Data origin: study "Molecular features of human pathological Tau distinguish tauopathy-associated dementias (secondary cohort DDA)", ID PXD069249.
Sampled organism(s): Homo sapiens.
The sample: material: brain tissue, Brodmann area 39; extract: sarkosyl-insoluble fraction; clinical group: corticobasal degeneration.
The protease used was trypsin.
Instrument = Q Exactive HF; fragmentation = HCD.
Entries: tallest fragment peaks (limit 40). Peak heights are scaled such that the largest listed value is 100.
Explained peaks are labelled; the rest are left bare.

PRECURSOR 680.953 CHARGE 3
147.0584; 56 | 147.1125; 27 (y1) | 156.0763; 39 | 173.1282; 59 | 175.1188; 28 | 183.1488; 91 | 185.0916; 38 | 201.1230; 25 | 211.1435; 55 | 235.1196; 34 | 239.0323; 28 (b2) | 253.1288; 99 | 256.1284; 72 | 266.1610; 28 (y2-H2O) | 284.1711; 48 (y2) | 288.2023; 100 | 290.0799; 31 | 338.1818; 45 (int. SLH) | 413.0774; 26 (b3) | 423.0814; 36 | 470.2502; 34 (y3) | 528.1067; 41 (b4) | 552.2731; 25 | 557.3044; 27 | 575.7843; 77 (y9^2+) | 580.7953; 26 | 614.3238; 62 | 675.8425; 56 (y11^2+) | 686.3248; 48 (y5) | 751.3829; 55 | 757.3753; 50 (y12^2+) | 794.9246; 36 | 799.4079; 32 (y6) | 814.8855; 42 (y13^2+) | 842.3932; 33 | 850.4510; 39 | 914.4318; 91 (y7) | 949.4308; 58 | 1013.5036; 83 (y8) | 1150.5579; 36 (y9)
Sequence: SC[Trioxidation]C[Propionamide]DYSLHVDISEWHK (fairly confident, 90%)
PTMs: trioxidation on C2 and propionamide on C3
Theoretical neutral mass: 2039.8353 Da
From protein: Dihydropyrimidinase-related protein 2 (DPYSL2, Q16555)